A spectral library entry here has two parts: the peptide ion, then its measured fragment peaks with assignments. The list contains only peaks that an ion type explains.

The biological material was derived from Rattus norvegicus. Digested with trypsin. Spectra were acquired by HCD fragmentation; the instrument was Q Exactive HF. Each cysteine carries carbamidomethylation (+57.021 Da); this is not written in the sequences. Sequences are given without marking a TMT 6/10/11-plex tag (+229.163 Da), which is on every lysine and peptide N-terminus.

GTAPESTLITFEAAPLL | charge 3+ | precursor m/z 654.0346
102.056 5 imm(E)
120.081 43 imm(F)
132.102 25 y1
230.170 24 cleaved tag
245.186 22 y2
272.122 5 EAA internal
282.181 8 APL internal
342.240 100 y3
348.156 21 FEA internal
378.164 17 TFE internal
388.237 6 b2
413.279 8 y4
449.205 11 TFEA internal
459.277 69 b3
685.374 49 b5
754.397 26 b6-18
772.404 18 b6
845.456 6 a7
855.442 61 b7-18
873.451 64 b7
968.527 8 b8-18
986.538 52 b8
1099.626 23 b9
Conf.: 99%

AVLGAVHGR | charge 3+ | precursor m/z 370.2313
110.072 84 imm(H)
112.087 9 imm(R-17)
143.118 6 LG-28 internal
158.093 7 y1-17
171.113 3 LG internal
175.119 42 y1
185.104 76 y3^2
195.088 8 HG internal
209.141 10 VH-28 internal
215.114 4 y2-17
230.171 31 cleaved tag
232.141 50 y2
234.638 17 y4^2
237.135 17 VH internal
270.157 6 y5^2
273.213 6 a1
298.667 6 y6^2
301.208 44 b1
352.173 15 y3-17
372.281 16 a2
400.276 100 b2
468.269 36 y4
485.369 3 a3
513.360 21 b3
539.303 12 y5
570.383 92 b4
579.307 4 y6-17
596.328 44 y6
613.423 20 a5
641.420 69 b5
709.413 6 y7
740.486 10 b6
Conf.: 99%

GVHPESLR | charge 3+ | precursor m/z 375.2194
110.072 100 imm(H)
112.087 5 imm(R-17)
158.093 8 y1-17
173.129 2 SL-28 internal
175.119 29 y1
199.108 15 PE-28 internal
201.123 2 SL internal
227.103 8 PE internal
230.171 22 cleaved tag
259.196 2 a1
262.163 7 b3^2
271.178 3 y2-17
287.192 15 b1
288.200 3 y2
301.170 32 y5^2
314.137 5 PES internal
358.266 28 a2
386.260 75 b2
486.267 6 y4-18
495.326 23 a3
504.279 43 y4
523.320 34 b3
584.302 3 y5-17
601.332 43 y5
Conf.: 98%

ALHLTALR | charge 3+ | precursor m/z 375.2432
110.072 100 imm(H)
112.087 5 imm(R-17)
158.093 4 y1-17
175.119 20 y1
230.171 57 cleaved tag
271.175 3 y2-17
273.213 2 a1
276.180 5 b3^2
287.191 3 y5^2
301.208 9 b1
355.720 2 y6^2
414.292 26 b2
460.290 18 y4
523.357 2 a3
551.347 10 b3
573.369 10 y5
Conf.: 95%

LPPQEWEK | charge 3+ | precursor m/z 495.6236
101.072 7 imm(Q)
102.056 38 imm(E)
159.092 74 imm(W)
230.171 36 cleaved tag
244.160 4 y2-18^2
315.261 9 a1
323.173 8 PPQ internal
337.692 11 y3-17^2
343.255 100 b1
376.276 100 y1
440.309 19 b2
487.309 14 y2-18
505.320 69 y2
637.422 4 a4
665.421 18 b4
691.398 36 y3
766.471 4 a5
777.437 3 b5-17
794.463 27 b5
820.441 22 y4
931.474 3 y5-17
Conf.: 99%